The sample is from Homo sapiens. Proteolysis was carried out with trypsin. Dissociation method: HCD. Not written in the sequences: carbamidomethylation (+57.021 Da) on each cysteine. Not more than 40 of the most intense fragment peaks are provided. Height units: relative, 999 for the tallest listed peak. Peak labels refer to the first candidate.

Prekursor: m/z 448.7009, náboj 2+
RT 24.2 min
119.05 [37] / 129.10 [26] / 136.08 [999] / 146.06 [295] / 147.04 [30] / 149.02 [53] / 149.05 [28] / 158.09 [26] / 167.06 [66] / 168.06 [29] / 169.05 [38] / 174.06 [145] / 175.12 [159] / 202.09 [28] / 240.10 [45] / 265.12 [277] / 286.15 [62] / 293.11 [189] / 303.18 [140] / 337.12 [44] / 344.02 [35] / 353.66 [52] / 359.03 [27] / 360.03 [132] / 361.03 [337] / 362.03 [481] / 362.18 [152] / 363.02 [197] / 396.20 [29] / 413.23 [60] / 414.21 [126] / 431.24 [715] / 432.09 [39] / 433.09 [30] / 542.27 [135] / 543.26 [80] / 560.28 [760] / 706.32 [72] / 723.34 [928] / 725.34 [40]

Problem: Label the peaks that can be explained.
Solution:
mz,ion
175.12,y1
303.18,y2
431.24,y3
560.28,y4
723.34,y5
362.18,y5++
174.06,b1
337.12,b2
158.09,y1-NH3
286.15,y2-NH3
413.23,y3-H2O
414.21,y3-NH3
542.27,y4-H2O
543.26,y4-NH3
706.32,y5-NH3
353.66,y5-NH3++
146.06,a1
265.12,internal YE-CO
293.11,internal YE
136.08,immonium Y

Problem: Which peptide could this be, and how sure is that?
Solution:
1. (ac)-MYEQQR: 0.99

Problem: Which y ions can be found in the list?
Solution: y1, y2, y3, y4 and y5.

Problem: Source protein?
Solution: Charged multivesicular body protein 5 (CHMP5, Q9NZZ3), residues 74 to 79.

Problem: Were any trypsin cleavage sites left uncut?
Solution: The peptide contains none.

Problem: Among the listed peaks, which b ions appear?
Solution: b1 and b2.